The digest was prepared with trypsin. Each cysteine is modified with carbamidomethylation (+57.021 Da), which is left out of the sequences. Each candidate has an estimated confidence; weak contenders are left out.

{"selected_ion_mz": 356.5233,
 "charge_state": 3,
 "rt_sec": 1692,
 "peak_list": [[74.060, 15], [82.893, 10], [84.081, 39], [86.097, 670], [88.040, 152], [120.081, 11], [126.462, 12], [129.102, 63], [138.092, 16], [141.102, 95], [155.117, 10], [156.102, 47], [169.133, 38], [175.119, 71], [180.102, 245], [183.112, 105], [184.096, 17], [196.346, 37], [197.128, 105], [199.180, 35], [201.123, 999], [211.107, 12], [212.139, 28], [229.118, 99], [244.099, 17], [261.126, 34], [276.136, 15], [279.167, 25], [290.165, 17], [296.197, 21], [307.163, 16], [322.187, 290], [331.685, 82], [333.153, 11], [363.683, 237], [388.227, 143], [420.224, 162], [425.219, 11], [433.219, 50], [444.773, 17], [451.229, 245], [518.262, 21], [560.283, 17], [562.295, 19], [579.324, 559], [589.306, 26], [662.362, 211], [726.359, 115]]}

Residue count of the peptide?
Residue count: 8.

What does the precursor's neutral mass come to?
By the relation M = (m/z − 1.00728) × 3, M is 1066.548 Da.

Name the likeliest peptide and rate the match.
{"DLIM(+15.99)KEFR": 0.99}

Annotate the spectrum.
175.119 = y1 +R; 322.187 = y2 +F; 451.229 = y3 +E; 579.324 = y4 +K; 290.165 = y4 2+; 726.359 = y5 +M(+15.99); 363.683 = y5 2+; 420.224 = y6 2+ +I; 229.118 = b2 +DL; 433.219 = y3-H2O; 562.295 = y4-NH3; 662.362 = y5-CH4SO; 331.685 = y5-CH4SO 2+; 388.227 = y6-CH4SO 2+; 211.107 = b2-H2O; 88.040 = a1; 201.123 = a2; 261.126 = internal-IM(+15.99); 276.136 = internal-M(+15.99)K; 518.262 = internal-IM(+15.99)KE; 84.081 = immonium K-NH3; 86.097 = immonium L/I; 120.081 = immonium F

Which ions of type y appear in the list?
y1, y2, y3, y4, y5 and y6.